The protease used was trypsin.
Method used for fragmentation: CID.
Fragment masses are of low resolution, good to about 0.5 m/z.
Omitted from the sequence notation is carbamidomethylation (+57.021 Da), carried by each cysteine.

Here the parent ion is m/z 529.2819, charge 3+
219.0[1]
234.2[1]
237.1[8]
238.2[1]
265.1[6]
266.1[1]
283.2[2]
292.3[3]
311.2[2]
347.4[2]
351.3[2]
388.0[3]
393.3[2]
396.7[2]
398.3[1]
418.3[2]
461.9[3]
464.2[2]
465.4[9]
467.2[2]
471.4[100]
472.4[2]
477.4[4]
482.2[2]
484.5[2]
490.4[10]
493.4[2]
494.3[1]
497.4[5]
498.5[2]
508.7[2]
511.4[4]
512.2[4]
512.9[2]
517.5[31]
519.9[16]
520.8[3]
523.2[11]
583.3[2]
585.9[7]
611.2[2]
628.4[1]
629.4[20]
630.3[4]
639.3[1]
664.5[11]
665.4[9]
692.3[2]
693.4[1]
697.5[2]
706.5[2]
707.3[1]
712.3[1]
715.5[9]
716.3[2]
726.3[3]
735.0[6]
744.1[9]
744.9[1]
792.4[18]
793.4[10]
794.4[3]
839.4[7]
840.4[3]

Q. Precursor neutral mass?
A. 1584.824 Da. Working: subtract the proton mass 1.00728 from the m/z, then multiply by 3.

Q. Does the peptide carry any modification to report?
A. No, none to report.

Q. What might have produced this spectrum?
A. VGTASFTPLETGIHR
Reliability: very high, 99%

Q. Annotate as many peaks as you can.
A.
y4 482.2
y8++ 461.9
y10++ 585.9
y11++ 629.4
y13++ 715.5
y14++ 744.1
b7 664.5
y14-H2O+++ 490.4
y13-H2O+++ or b14+++ 471.4
p-H2O+++ 523.2

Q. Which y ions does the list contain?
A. y4, y8, y10, y11, y13 and y14.

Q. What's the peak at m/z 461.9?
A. The m/z 461.9 peak is y8++, meaning the last 8 residues (PLETGIHR), charge 2+.